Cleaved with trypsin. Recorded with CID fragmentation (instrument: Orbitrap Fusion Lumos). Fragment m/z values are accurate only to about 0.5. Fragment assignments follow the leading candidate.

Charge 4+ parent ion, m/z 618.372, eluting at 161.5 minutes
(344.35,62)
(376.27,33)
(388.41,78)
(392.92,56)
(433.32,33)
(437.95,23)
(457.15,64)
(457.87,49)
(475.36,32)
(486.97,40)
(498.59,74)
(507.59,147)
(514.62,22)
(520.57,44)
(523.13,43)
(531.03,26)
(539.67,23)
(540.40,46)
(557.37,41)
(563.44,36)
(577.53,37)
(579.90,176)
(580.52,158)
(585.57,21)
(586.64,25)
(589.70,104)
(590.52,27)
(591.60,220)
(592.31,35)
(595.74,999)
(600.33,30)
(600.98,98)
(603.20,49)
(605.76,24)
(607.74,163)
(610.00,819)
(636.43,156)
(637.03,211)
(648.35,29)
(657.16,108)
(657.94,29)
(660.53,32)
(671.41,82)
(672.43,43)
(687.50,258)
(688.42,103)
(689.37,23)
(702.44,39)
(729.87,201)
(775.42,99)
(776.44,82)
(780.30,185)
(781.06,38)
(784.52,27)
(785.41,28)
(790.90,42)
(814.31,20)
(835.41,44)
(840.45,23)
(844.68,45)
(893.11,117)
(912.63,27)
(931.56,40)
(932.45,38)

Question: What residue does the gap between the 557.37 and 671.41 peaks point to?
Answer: A difference of 114.04 is observed; it matches asparagine (N), residue mass 114.04.

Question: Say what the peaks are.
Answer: 376.27 -> y1 | 475.36 -> y2 | 687.50 -> y4 | 579.90 -> y6^2 | 636.43 -> y7^2 | 729.87 -> y8^2 | 780.30 -> y9^2 | 557.37 -> b3 | 671.41 -> b4 | 784.52 -> b5 | 912.63 -> b6 | 507.59 -> b7^2 | 657.16 -> b9^2 | 591.60 -> b8-H2O^2 | 672.43 -> b4+i | 688.42 -> y4+i

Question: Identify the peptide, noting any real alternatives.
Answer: (tmt)-EVVNIQTWINK(tmt)PDVK(tmt) - 99%